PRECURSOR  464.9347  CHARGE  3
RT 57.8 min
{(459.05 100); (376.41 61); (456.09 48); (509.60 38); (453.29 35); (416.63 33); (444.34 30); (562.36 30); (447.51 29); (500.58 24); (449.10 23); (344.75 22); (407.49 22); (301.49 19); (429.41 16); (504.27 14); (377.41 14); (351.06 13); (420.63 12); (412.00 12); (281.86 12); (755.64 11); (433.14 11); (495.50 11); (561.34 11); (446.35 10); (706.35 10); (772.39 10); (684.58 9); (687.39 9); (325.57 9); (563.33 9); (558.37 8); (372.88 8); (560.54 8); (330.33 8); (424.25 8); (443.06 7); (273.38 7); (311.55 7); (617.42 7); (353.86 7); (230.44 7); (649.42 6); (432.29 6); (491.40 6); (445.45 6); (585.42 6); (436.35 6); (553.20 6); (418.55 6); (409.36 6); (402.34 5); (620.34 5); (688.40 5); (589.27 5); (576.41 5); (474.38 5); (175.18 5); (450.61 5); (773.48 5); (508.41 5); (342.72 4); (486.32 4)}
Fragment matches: 376.41 y(1) +K(tmt); 562.36 y(2) +W; 281.86 y(2)^2+; 649.42 y(3) +S; 325.57 y(3)^2+; 706.35 y(4) +G; 353.86 y(4)^2+; 418.55 y(5)^2+ +E; 429.41 b(2) +AK(tmt); 558.37 b(3) +E; 687.39 b(4) +E; 372.88 b(5)^2+ +G; 416.63 b(6)^2+ +S; 509.60 b(7)^2+ +W; 407.49 b(6)-H2O^2+; 500.58 b(7)-H2O^2+; 459.05 precursor-H2O^3+; 377.41 y(1) isotope; 563.33 y(2) isotope; 688.40 b(4) isotope
Top candidate: AK(tmt)EEGSWK(tmt), probability 95%
Calculated monoisotopic mass: 1391.7815 Da
Intensity explained: 47%
From protein: Sodium/potassium-transporting ATPase subunit beta-1 (Atp1b1, P14094)
Precursor neutral mass: 1391.782 Da

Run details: The sample comes from Mus musculus. Conditions of this sample: strain: C2C12; material: myoblast cells; treatment: APEX-galectin-1 proximity labeling; extract: streptavidin enrichment of biotinylated proteins. Proteins were digested with trypsin. Spectra were acquired by CID fragmentation; the instrument was Orbitrap Fusion. The fragment scans are low resolution (about ±0.5 m/z).